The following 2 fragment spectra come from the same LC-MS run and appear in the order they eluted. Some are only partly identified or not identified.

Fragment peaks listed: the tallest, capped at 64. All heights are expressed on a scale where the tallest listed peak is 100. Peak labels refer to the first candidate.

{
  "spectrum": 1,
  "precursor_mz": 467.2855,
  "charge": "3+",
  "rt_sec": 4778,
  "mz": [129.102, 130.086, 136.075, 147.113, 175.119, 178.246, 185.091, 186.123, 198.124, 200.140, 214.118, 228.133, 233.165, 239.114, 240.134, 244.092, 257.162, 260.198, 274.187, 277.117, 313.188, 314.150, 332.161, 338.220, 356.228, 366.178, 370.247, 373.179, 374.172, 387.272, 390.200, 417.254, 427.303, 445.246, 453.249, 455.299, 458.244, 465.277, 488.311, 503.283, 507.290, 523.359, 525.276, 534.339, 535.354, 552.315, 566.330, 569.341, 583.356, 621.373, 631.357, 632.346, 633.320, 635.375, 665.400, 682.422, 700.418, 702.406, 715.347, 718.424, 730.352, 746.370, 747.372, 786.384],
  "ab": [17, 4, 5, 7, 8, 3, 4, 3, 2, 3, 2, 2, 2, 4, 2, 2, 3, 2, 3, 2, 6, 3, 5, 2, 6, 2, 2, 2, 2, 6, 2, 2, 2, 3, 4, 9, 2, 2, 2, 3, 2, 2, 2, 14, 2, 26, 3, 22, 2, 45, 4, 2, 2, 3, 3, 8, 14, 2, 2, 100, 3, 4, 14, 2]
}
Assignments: no assignments
Leading candidate: no peptide assigned

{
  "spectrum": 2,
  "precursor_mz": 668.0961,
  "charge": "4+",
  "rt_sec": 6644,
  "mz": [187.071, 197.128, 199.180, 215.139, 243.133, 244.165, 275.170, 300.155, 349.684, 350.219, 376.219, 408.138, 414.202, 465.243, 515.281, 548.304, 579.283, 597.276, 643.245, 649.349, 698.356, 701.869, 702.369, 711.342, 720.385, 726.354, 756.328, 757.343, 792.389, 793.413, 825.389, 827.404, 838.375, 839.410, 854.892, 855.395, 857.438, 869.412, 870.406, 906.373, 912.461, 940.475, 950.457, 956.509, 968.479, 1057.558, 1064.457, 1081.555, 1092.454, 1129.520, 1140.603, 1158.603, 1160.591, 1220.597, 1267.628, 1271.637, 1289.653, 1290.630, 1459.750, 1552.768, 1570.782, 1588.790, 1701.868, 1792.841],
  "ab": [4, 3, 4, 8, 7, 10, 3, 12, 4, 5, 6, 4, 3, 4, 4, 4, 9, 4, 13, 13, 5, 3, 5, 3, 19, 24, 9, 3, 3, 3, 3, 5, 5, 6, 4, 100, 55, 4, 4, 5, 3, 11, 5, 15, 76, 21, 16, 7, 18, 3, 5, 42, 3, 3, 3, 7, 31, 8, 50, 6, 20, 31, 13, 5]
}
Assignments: no assignments
Leading candidate: none found

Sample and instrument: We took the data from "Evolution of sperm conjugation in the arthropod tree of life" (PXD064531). Experimental condition: organism: Lepyronia quadrangularis; material: spermatostyles (pooled from several males); extract: SDS-PAGE gel slice, in-gel tryptic digest; fraction: gel slice 3. Proteins were cut into peptides with trypsin. Mass spectrometer: Orbitrap Fusion Lumos.